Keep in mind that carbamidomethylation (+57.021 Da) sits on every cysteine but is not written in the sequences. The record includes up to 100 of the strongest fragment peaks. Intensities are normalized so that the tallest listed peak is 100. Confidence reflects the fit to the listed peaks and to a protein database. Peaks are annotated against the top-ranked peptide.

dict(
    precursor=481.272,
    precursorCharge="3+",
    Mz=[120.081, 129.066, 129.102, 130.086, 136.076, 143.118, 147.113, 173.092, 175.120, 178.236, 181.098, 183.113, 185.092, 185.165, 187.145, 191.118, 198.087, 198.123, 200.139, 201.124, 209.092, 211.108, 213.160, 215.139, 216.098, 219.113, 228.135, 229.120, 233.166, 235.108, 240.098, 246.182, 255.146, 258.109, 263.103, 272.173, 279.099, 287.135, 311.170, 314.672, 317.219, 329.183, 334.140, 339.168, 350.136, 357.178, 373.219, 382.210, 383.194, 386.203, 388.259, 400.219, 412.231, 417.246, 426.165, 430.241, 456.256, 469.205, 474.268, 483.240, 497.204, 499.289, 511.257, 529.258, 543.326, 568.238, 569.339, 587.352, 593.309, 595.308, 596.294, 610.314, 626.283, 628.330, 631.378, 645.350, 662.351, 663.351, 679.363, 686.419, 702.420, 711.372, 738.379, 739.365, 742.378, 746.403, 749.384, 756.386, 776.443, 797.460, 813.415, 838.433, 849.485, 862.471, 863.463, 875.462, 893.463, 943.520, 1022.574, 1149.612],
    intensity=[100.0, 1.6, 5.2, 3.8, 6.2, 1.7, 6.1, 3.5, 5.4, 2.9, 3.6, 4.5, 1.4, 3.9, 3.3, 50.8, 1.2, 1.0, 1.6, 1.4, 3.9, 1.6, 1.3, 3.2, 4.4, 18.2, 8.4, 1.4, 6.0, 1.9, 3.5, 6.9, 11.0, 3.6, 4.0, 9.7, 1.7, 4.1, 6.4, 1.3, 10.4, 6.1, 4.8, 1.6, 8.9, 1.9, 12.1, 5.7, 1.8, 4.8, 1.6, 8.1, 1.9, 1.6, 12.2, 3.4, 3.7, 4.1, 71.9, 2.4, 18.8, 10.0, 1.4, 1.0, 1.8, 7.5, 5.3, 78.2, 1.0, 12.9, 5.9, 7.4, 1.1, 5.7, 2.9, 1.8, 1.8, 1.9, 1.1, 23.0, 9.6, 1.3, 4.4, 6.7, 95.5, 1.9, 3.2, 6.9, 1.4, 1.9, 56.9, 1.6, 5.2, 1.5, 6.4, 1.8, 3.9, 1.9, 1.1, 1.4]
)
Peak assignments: 175.12 -> y1; 200.14 -> a2; 211.11 -> b2-NH3; 228.14 -> b2; 255.15 -> y2-NH3; 272.17 -> y2; 287.14 -> internal NTA; 311.17 -> b3-H2O; 329.18 -> b3; 339.17 -> internal VEQ-H2O; 357.18 -> internal VEQ; 373.22 -> y3; 382.21 -> b4-H2O; 383.19 -> b4-NH3; 386.20 -> internal NTAV; 400.22 -> b4; 456.26 -> y4-H2O; 474.27 -> y4; 499.29 -> b5; 569.34 -> y5-H2O; 587.35 -> y5; 610.31 -> b6-H2O; 628.33 -> b6; 686.42 -> y6; 738.38 -> b7-H2O; 739.37 -> b7-NH3; 756.39 -> b7; 797.46 -> y7-NH3; 838.43 -> b8-NH3; 943.52 -> y8
Likeliest peptide: LNTAVEQVLTTPR
Probability: 0.99
Elemental formula: C62H108N18O21
Calculated mass: 1440.7936 Da
Explained intensity: 36%
From protein: Protein hu-li tai shao isoform X1 (LOC113496708, A0A7E5VTZ6)
Position in protein: 146-158
Taxon: Trichoplusia ni
Stretches of unproven order: L1-N2

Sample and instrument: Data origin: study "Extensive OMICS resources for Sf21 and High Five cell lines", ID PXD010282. The study covers Spodoptera frugiperda and Trichoplusia ni. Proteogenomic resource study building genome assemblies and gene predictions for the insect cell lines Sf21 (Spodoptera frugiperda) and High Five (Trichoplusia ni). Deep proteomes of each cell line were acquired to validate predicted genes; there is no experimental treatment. Recorded for this sample: strain: High Five; material: cells; extract: tryptic peptides, high pH reversed-phase prefractionated; method: MaxQuant Andromeda peak list, HCD FTMS. The proteins underwent trypsin digestion. Peaks come from MaxQuant's processed lists, in which most multiply charged fragments are given as 1+.